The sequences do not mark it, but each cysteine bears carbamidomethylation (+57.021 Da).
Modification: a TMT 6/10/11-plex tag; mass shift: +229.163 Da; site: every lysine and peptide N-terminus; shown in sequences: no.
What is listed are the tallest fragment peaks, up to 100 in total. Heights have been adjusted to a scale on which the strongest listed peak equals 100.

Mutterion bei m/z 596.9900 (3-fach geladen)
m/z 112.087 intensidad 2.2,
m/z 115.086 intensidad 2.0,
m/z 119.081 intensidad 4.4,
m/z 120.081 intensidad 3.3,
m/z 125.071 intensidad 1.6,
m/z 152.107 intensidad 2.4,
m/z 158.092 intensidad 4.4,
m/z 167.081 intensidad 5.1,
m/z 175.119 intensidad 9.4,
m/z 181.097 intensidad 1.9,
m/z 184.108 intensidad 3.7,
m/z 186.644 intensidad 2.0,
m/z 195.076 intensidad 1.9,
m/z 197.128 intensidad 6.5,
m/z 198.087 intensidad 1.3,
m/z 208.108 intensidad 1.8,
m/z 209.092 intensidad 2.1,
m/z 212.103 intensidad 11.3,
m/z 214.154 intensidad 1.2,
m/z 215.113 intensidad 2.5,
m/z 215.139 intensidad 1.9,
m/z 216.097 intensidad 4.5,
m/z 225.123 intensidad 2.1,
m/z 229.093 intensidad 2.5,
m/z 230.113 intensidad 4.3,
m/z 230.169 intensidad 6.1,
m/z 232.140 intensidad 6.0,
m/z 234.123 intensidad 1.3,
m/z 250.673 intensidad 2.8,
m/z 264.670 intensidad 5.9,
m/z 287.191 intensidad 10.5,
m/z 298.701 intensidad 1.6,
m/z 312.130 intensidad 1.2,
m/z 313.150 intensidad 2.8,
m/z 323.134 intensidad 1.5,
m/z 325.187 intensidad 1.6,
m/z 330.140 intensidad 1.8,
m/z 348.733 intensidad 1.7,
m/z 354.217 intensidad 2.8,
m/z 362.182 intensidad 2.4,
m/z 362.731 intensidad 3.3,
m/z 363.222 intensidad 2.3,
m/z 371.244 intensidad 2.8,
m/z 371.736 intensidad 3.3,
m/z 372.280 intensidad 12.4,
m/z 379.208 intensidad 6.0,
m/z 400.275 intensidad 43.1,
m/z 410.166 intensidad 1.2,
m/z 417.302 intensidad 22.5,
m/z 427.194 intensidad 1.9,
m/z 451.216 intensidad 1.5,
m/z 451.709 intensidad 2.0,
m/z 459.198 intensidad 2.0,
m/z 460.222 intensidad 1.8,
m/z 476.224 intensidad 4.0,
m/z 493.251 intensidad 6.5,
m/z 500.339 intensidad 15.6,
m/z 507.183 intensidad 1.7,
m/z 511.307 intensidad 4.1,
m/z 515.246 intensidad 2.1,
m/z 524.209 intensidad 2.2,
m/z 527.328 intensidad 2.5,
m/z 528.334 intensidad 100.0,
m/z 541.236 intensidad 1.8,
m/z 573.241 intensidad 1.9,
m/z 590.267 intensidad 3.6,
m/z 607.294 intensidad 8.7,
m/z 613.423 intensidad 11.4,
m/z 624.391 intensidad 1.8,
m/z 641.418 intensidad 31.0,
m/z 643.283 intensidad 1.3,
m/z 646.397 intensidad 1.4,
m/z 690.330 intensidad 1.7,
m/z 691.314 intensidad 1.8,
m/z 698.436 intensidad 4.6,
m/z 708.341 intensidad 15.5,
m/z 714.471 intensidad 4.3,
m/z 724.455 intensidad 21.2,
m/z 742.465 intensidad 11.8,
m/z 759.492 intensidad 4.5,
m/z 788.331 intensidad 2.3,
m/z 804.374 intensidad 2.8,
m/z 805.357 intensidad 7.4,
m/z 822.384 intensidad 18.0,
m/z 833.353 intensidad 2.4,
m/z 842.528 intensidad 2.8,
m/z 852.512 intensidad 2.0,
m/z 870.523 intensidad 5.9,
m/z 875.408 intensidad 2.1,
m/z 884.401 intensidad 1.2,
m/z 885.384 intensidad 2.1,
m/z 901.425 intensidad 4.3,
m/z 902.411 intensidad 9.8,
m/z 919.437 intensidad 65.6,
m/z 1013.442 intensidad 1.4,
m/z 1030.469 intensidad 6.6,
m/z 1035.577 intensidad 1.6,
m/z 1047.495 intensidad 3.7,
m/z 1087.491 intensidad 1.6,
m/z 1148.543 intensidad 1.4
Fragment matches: imm R-NH3 112.087; imm F 120.081; y1-NH3+ 158.092; y1+ 175.119; internal PN-CO 184.108; internal LT-H2O 197.128; internal NT-H2O 198.087; internal PN 212.103; y2-NH3+ 215.113; internal LT 215.139; internal NT 216.097; internal NN 229.093; internal TQ 230.113; tag ion 230.169; y2+ 232.140; b1+ 287.191; internal NTN-H2O 312.130; internal PNT 313.150; internal NTN 330.140; y3-NH3+ 362.182; a2+ 372.280; y3+ 379.208; b2+ 400.275; internal PNTN 427.194; y8-H2O++ 451.216; y8-NH3++ 451.709; y8++ 460.222; y4-NH3+ 476.224; y4+ 493.251; a3+ 500.339; b3-NH3+ 511.307; y9-H2O++ 515.246; b3+ 528.334; internal PNTNN 541.236; y5-NH3+ 590.267; y5+ 607.294; a4+ 613.423; b4-NH3+ 624.391; b4+ 641.418; y6-H2O+ 690.330; y6-NH3+ 691.314; y6+ 708.341; a5+ 714.471; b5-H2O+ 724.455; b5+ 742.465; y7-H2O+ 804.374; y7-NH3+ 805.357; y7+ 822.384; a6+ 842.528; b6-H2O+ 852.512; b6+ 870.523; y8-H2O+ 901.425; y8-NH3+ 902.411; y8+ 919.437; y9-NH3+ 1030.469; y9+ 1047.495; y10+ 1148.543
Best match: GLQLTQPNTNNFGR
Match probability: 0.99
Modified residues: only the fixed ones
Molecular formula: C74[13C]4H126N23[15N]O24
Precursor mass error: +0.0 ppm
Intensity explained: 82%
Cleavages seen: 13 of 13
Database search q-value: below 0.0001
Protein: Small ribosomal subunit protein eS17 (RpS17, P17704)
Species: Drosophila melanogaster
Measured neutral mass: 1787.948 Da
Residues the ladder does not order: none

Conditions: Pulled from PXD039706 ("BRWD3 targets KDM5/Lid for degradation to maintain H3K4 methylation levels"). Taxonomy: Drosophila melanogaster. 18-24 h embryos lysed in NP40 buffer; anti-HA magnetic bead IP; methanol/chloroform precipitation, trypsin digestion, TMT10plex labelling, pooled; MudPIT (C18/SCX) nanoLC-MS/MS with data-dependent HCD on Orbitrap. Recorded for this sample: material: embryos; time: 18-24 h after egg laying; extract: anti-HA immunoprecipitation; mixed conditions: BRWD3-HA IP and Oregon-R control IP, 3 replicates each. For digestion, trypsin was used. MS instrument: Orbitrap Fusion | fragmentation: HCD.